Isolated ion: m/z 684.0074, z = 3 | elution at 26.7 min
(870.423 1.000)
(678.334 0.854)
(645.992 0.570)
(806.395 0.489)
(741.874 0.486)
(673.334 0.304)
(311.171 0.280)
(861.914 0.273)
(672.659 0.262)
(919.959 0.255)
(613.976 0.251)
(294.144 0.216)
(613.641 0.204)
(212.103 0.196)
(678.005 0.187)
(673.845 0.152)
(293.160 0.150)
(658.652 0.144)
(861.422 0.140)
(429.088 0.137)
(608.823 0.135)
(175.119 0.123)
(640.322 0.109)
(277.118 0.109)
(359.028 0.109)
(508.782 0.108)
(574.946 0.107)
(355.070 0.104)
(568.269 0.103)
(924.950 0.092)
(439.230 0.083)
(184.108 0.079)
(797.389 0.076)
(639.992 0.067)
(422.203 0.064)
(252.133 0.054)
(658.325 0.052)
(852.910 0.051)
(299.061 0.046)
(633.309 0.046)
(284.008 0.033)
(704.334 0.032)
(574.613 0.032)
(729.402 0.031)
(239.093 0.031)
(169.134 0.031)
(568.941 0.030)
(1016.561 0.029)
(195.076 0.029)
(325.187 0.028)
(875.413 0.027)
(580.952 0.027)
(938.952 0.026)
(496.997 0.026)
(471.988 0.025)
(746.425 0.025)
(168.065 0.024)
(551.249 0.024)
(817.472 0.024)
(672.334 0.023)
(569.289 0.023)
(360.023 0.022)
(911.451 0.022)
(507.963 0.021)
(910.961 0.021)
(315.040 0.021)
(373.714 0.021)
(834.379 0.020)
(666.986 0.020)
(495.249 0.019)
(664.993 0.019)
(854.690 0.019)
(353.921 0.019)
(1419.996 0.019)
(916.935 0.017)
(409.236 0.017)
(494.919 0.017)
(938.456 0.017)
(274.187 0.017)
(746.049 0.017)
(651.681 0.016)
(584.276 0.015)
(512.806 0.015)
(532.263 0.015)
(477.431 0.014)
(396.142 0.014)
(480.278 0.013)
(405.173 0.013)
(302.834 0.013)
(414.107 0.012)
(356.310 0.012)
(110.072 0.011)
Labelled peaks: 175.119 y1 +R | 746.425 y7 | 373.714 y7 2+ | 817.472 y8 +A | 409.236 y8 2+ | 480.278 y10 2+ +AA | 1016.561 y11 +G | 508.782 y11 2+ | 608.823 y13 2+ +AE | 741.874 y15 2+ +HE | 806.395 y16 2+ +E | 870.423 y17 2+ +Q | 919.959 y18 2+ +V | 613.641 y18 3+ | 645.992 y19 3+ +P | 212.103 b2 +NP | 311.171 b3 +V | 439.230 b4 +Q | 568.269 b5 +E | 834.379 b7 +HE | 938.456 b19 2+ | 729.402 y7-NH3 | 797.389 y16-H2O 2+ | 861.422 y17-H2O 2+ | 861.914 y17-NH3 2+ | 910.961 y18-H2O 2+ | 911.451 y18-NH3 2+ | 195.076 b2-NH3 | 293.160 b3-H2O | 294.144 b3-NH3 | 422.203 b4-NH3 | 551.249 b5-NH3 | 184.108 a2 | 678.005 precursor-H2O 3+ | 678.334 precursor-NH3 3+ | 325.187 int PVQ | 110.072 H immonium | 613.976 y18 3+ M+1 | 938.952 b19 2+ M+1
Peptide call: NPVQEHEAEGAAAGGTSIRR
Estimated confidence: 0.99
Calculated monoisotopic mass: 2048.9988 Da
Precursor error: +0.8 ppm
Matched intensity: 71%
Bond coverage: 11 of 19
From protein: Proline-rich protein 5 (PRR5, P85299)
Protein positions: 261-280
Protein's organism: Homo sapiens
Measured neutral mass: 2049.000 Da
Order not fixed by the main ion series: H6-E7, A8-E9, G14-R19

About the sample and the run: Sample organism: Homo sapiens. For these spectra the fragmentation method was HCD.